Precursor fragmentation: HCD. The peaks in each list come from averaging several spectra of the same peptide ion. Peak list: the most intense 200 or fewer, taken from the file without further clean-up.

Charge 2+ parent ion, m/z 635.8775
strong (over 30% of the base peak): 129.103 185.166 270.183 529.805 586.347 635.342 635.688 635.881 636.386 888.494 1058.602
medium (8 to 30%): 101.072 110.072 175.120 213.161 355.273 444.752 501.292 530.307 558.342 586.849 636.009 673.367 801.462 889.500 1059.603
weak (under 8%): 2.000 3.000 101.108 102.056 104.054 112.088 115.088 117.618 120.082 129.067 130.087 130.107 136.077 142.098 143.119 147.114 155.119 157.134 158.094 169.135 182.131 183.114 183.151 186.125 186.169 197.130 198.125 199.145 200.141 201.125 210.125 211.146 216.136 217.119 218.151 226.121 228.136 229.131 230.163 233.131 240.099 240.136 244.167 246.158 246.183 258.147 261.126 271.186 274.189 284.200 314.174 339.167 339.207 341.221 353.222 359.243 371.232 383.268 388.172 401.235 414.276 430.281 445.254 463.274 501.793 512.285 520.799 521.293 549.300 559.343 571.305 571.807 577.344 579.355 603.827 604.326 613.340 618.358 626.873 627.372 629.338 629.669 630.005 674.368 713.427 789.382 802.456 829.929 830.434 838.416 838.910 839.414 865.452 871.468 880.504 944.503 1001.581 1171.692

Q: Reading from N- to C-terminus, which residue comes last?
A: Arginine [R].

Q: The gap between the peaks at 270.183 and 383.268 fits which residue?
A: The two peaks differ by 113.085; this matches leucine or isoleucine (L/I), residue mass 113.084.

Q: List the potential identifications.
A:
  VLGLSKDQALAR - almost certain, 99%

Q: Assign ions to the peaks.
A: 101.072 immonium Q | 101.108 immonium K | 112.088 immonium R-NH3 | 158.094 y1-NH3 | 175.120 y1 | 183.114 internal LS-H2O | 185.166 a2 | 186.169 a2 iso1 | 198.125 internal SK-H2O | 201.125 internal LS | 213.161 b2 | 216.136 internal SK | 229.131 y2-NH3 | 240.136 internal GLS-H2O | 246.158 y2 | 258.147 internal GLS | 270.183 b3 | 271.186 b3 iso1 | 284.200 internal LGL | 355.273 a4 | 359.243 y3 | 371.232 internal LGLS | 383.268 b4 | 401.235 y7^2 | 430.281 y4 | 444.752 y8^2 | 445.254 y8^2 iso1 | 501.292 y9^2 | 501.793 y9^2 iso1 | 520.799 y10-H2O^2 | 521.293 y10-NH3^2 | 529.805 y10^2 | 530.307 y10^2 iso1 | 558.342 y5 | 559.343 y5 iso1 | 577.344 y11-H2O^2 | 586.347 y11^2 | 586.849 y11^2 iso1 | 626.873 parent-H2O^2 | 627.372 parent-H2O^2 iso1 | 635.881 parent^2 | 636.386 parent^2 iso1 | 673.367 y6 | 674.368 y6 iso1 | 713.427 b7 | 801.462 y7 | 802.456 y7 iso1 | 871.468 y8-NH3 | 888.494 y8 | 889.500 y8 iso1 | 1001.581 y9 | 1058.602 y10 | 1059.603 y10 iso1 | 1171.692 y11

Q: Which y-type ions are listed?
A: y1, y2, y3, y4, y5, y6, y7, y8, y9, y10 and y11.